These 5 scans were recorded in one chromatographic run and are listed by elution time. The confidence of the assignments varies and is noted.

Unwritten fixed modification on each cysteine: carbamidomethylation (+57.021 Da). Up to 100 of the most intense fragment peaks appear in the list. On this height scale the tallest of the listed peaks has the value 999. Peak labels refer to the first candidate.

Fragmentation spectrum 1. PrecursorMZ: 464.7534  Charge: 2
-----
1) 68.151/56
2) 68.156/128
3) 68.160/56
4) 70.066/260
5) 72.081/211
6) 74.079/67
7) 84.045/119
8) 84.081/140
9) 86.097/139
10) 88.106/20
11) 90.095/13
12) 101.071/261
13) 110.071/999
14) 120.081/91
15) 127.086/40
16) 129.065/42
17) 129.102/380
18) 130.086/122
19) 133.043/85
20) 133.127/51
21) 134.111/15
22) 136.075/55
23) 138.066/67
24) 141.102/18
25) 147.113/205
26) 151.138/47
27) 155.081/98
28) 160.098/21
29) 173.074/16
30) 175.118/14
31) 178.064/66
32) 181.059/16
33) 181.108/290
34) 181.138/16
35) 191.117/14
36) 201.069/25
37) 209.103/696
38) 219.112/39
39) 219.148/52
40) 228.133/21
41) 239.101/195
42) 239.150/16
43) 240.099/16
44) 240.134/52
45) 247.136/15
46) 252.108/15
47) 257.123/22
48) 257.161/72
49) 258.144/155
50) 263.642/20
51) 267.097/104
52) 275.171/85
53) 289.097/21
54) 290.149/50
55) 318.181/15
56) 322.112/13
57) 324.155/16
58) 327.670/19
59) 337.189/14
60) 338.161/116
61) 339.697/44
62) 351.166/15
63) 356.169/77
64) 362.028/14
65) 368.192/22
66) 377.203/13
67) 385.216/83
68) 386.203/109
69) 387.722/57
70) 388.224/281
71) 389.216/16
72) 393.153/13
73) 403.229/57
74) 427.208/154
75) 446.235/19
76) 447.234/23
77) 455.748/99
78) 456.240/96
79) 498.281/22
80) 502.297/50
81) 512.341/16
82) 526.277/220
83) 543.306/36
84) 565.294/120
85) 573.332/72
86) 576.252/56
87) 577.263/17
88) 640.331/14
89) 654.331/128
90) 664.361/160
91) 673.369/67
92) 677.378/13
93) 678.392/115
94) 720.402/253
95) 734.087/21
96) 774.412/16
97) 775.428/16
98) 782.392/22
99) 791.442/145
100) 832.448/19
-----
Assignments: y(1) = 147.113, y(2) = 275.171, y(3) = 403.229, y(4) = 502.297, y(5) = 573.332, y(6) = 720.402, y(7) = 791.442, b(2) = 209.103, b(3) = 356.169, b(4) = 427.208, b(5) = 526.277, b(5)++ = 263.642, b(6) = 654.331, b(6)++ = 327.670, b(7) = 782.392, y(1)-H2O = 129.102, y(1)-NH3 = 130.086, y(2)-H2O = 257.161, y(2)-NH3 = 258.144, y(3)-H2O = 385.216, y(3)-NH3 = 386.203, y(7)-NH3 = 774.412, b(3)-H2O = 338.161, a(2) = 181.108, a(5) = 498.281, parent-H2O++ = 455.748, parent-NH3++ = 456.240, int. AF-CO = 191.117, int. AF = 219.112, int. VQ = 228.133, int. QQ = 257.123, int. AFA = 290.149, int. FAV = 318.181, int. AFAV = 389.216, int. FAVQ = 446.235, Imm-V = 72.081, Imm-Q-NH3 = 84.045, Imm-K-NH3 = 84.081, Imm-Q = 101.071, Imm-H = 110.071, Imm-F = 120.081
Assignment: HAFAVQQK
Confidence: 0.99
Formula: C42H65N13O11; Share of listed intensity explained: 65%; Cleavages seen: 7 of 7; From protein: Plectin (PLEC, Q15149)

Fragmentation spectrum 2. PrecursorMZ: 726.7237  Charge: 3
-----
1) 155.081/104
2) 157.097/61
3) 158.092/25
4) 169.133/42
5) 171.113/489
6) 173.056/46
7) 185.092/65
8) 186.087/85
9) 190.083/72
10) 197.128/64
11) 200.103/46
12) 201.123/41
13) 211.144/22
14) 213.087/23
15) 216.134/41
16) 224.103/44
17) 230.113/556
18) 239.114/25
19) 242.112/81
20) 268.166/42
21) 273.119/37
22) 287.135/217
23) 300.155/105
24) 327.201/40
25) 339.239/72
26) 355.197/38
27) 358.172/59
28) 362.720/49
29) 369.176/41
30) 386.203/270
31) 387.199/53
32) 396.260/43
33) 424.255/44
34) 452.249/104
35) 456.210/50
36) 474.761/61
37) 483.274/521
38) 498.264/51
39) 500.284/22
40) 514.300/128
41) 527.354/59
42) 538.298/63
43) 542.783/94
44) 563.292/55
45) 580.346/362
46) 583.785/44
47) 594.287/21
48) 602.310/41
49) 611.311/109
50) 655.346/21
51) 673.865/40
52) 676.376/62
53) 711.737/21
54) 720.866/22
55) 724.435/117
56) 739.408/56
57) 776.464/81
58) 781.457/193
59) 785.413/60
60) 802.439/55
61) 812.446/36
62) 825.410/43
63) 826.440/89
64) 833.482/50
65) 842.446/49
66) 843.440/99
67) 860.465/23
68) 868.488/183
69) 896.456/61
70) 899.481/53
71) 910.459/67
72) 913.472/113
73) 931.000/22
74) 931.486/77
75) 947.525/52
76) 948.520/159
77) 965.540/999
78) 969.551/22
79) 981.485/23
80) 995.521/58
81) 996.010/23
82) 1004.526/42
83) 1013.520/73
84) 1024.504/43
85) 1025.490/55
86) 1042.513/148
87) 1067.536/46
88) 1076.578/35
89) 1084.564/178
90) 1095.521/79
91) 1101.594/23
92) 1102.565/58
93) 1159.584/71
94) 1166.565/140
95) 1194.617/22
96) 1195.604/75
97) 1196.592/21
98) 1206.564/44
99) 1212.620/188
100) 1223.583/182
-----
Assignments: y(2) = 190.083, y(4) = 386.203, y(5) = 514.300, y(7) = 724.435, y(7)++ = 362.720, y(8) = 781.457, y(9) = 868.488, y(10) = 965.540, y(10)++ = 483.274, b(2) = 171.113, b(3) = 300.155, b(6) = 602.310, b(8) = 812.446, b(9) = 899.481, b(10) = 1013.520, b(11) = 1084.564, b(11)++ = 542.783, b(12) = 1212.620, b(13)++ = 655.346, y(2)-NH3 = 173.056, y(10)-H2O = 947.525, y(10)-NH3 = 948.520, y(10)-NH3++ = 474.761, y(11)-NH3 = 1076.578, y(11)-H2O++ = 538.298, y(19)-NH3++ = 931.000, b(4)-H2O = 369.176, b(5)-H2O = 456.210, b(10)-H2O = 995.521, b(10)-H2O++ = 498.264, b(11)-NH3 = 1067.536, b(12)-H2O = 1194.617, b(12)-NH3 = 1195.604, int. GP = 155.081, int. VG = 157.097, int. NA-CO = 158.092, int. PV-CO = 169.133, int. PS = 185.092, int. NA = 186.087, int. PV = 197.128, int. AQ = 200.103, int. LS = 201.123, int. PL = 211.144, int. SK = 216.134, int. PSG-H2O = 224.103, int. PSG = 242.112, int. GPL = 268.166, int. SNA = 273.119, int. KPL = 339.239, int. SGPL = 355.197, int. GPLK = 396.260, int. PSGPL = 452.249, int. PSGPLK = 580.346, int. PLSNAQ = 611.311
Assignment: AVESSKPLSNAQPSGPLKPVGN via the M+1 peak
Confidence: 0.90
Formula: C94H157N27O32; Share of listed intensity explained: 65%; Cleavages seen: 14 of 21; From protein: Myosin light chain kinase, smooth muscle (MYLK, Q15746)

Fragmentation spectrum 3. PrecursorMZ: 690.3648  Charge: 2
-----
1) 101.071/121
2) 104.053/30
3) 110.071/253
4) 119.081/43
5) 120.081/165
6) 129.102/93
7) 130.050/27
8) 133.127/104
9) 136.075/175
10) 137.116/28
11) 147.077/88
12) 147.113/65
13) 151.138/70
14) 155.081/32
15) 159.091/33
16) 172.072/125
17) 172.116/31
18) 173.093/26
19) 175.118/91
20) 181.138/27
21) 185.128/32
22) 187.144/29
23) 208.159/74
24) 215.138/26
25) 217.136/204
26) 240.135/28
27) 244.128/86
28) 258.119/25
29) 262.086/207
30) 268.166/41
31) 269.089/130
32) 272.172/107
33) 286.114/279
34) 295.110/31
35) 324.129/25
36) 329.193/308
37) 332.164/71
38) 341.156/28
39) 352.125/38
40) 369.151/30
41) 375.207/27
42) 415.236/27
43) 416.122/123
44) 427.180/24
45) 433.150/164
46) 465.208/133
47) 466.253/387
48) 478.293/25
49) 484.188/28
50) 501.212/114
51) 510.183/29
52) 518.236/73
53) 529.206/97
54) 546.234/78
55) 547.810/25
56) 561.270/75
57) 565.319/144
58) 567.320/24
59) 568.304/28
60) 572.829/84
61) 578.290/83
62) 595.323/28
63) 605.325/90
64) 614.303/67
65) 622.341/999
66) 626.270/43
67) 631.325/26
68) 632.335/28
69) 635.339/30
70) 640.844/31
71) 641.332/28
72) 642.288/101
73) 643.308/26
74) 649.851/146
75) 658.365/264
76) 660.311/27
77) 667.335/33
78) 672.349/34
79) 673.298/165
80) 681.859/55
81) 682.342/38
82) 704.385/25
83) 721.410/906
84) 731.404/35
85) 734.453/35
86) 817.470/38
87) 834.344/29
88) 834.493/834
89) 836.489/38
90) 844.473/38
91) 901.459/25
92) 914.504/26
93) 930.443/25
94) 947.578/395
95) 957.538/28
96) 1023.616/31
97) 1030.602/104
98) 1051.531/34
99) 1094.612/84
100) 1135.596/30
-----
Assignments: y(1) = 175.118, y(2) = 272.172, y(3) = 329.193, y(4) = 466.253, y(5) = 565.319, y(6) = 622.341, y(7) = 721.410, y(8) = 834.493, y(9) = 947.578, y(10) = 1094.612, y(10)++ = 547.810, b(2) = 172.072, b(3) = 286.114, b(4) = 433.150, b(5) = 546.234, b(10) = 1051.531, y(7)-NH3 = 704.385, y(8)-NH3 = 817.470, b(3)-NH3 = 269.089, b(4)-CH4SO = 369.151, b(4)-NH3 = 416.122, b(5)-NH3 = 529.206, b(6)-CH4SO = 595.323, b(6)-NH3 = 642.288, a(3) = 258.119, a(5) = 518.236, parent-CH4SO++ = 658.365, int. GP = 155.081, int. NM(+15.99) = 262.086, Imm-M = 104.053, Imm-H = 110.071
Assignment: GNNM(+15.99)LLVGVHGPR
Confidence: 0.99
Formula: C58H98N20O17S; Share of listed intensity explained: 63%; Cleavages seen: 11 of 12; From protein: Filamin-A (FLNA, P21333)

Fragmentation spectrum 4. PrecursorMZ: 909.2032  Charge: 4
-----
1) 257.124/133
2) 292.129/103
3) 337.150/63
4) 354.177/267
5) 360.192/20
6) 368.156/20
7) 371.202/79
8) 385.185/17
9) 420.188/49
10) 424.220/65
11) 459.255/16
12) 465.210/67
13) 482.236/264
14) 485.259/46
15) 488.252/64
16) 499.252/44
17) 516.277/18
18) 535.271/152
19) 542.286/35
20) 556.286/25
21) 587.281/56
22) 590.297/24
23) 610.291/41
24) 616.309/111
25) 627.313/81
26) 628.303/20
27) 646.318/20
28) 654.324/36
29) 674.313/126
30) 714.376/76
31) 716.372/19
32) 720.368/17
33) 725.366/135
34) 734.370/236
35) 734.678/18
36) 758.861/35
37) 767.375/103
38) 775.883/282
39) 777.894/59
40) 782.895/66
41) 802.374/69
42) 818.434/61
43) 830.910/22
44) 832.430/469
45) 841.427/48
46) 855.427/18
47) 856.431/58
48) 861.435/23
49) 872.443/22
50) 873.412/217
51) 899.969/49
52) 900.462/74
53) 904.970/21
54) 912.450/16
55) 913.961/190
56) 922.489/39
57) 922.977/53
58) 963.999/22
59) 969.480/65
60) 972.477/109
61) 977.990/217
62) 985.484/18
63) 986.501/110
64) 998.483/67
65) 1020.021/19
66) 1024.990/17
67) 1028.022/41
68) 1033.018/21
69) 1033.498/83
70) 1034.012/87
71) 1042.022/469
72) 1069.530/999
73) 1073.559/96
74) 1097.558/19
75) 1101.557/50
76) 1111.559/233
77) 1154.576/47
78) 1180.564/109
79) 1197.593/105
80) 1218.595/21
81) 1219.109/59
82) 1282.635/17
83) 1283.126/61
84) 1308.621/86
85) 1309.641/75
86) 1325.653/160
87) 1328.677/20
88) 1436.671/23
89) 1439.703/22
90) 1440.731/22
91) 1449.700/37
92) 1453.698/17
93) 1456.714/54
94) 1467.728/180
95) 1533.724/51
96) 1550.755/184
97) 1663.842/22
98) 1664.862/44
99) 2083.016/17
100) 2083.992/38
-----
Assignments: y(4) = 424.220, y(5) = 587.281, y(6) = 674.313, y(7) = 802.374, y(8) = 873.412, y(9) = 972.477, y(10) = 1069.530, y(10)++ = 535.271, y(11) = 1197.593, y(12) = 1325.653, y(13) = 1453.698, y(14) = 1550.755, y(14)++ = 775.883, y(17)++ = 985.484, b(4) = 499.252, b(5) = 627.313, b(8) = 998.483, b(9) = 1111.559, b(9)++ = 556.286, b(13) = 1467.728, b(13)++ = 734.370, b(14)++ = 782.895, b(15) = 1663.842, b(15)++ = 832.430, b(16)++ = 913.961, b(17)++ = 977.990, b(18) = 2083.016, b(18)++ = 1042.022, b(20)++ = 1154.576, b(21)++ = 1218.595, b(22)++ = 1282.635, b(22)+++ = 855.427, y(11)-NH3 = 1180.564, y(11)-H2O++ = 590.297, y(12)-NH3 = 1308.621, y(12)-H2O++ = 654.324, y(13)-NH3 = 1436.671, y(14)-NH3 = 1533.724, y(14)-NH3++ = 767.375, y(15)-H2O++ = 830.910, b(5)-NH3 = 610.291, b(13)-H2O = 1449.700, b(13)-H2O++ = 725.366, b(16)-H2O++ = 904.970, b(17)-NH3++ = 969.480, b(18)-H2O++ = 1033.018, b(18)-NH3++ = 1033.498, int. QQ = 257.124, int. YQ = 292.129, int. QQP = 354.177, int. PVY = 360.192, int. QQQ = 385.185, int. YQQ = 420.188, int. QQQP = 482.236, int. PHHI = 485.259, int. PVYQ = 488.252, int. PVYQQ = 616.309, int. PVAQSY = 646.318, b(22)++ isotope = 1283.126
Assignment: LEQQQPHHIPTSAPVYQQPQQQPVAQSYGGYK via the M+1 peak
Confidence: 0.90
Formula: C162H242N46O50; Share of listed intensity explained: 80%; Cleavages seen: 20 of 31; From protein: LIM and SH3 domain protein 1 (LASP1, Q14847)

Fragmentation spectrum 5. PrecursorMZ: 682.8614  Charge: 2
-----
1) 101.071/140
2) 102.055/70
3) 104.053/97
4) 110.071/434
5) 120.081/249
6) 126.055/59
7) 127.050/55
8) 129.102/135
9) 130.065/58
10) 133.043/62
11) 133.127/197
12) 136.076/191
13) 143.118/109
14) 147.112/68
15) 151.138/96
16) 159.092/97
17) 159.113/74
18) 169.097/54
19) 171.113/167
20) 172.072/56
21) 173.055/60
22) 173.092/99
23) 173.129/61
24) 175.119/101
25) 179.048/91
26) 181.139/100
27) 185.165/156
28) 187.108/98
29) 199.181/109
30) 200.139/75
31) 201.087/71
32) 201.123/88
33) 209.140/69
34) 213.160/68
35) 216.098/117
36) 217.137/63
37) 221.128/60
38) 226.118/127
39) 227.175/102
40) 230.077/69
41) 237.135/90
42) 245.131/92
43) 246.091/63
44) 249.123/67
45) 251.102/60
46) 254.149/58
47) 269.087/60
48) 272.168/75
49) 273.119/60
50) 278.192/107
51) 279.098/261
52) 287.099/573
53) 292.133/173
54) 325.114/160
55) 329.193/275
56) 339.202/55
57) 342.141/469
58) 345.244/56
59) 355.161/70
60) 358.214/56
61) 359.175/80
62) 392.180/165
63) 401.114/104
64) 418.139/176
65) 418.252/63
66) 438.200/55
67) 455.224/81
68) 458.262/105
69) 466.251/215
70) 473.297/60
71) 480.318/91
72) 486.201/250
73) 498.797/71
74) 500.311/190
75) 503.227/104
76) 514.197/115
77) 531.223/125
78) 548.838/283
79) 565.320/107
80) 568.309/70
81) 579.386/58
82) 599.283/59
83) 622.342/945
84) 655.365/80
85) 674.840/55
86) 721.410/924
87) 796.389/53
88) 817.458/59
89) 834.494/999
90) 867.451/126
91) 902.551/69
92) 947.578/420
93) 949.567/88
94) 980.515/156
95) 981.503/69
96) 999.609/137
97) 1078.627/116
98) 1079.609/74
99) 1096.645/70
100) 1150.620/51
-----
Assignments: y(1) = 175.119, y(2) = 272.168, y(3) = 329.193, y(4) = 466.251, y(5) = 565.320, y(6) = 622.342, y(7) = 721.410, y(8) = 834.494, y(9) = 947.578, y(10) = 1078.627, b(2) = 173.055, b(3) = 287.099, b(4) = 418.139, b(5) = 531.223, b(3)-H2O = 269.087, b(4)-NH3 = 401.114, b(5)-NH3 = 514.197, a(5) = 503.227, int. LV-CO = 185.165, int. LL-CO = 199.181, int. VH-CO = 209.140, int. LV = 213.160, int. ML-CO = 217.137, int. LL = 227.175, int. N(+0.98)N = 230.077, int. VH = 237.135, int. ML = 245.131, int. NM = 246.091, int. MLL = 358.214, int. NML = 359.175, Imm-M = 104.053, Imm-H = 110.071
Assignment: GN(+0.98)NMLLVGVHGPR
Confidence: 0.75
Alternative assignments: GNN(+0.98)MLLVGVHGPR, 0.20
From protein: Filamin-A (FLNA, P21333)

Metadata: Species: Homo sapiens. Conditions of this sample: strain: HCA2-hTert; material: primary fibroblasts; genotype: ATG5 knockout; treatment: heavy SILAC labeling (13C6 Arg, 13C6 Lys); time: 4 days of labeling; medium: SILAC MEM with 15% dialyzed FBS; setting: confluent quiescent culture; fraction: 5. Frag. method: HCD.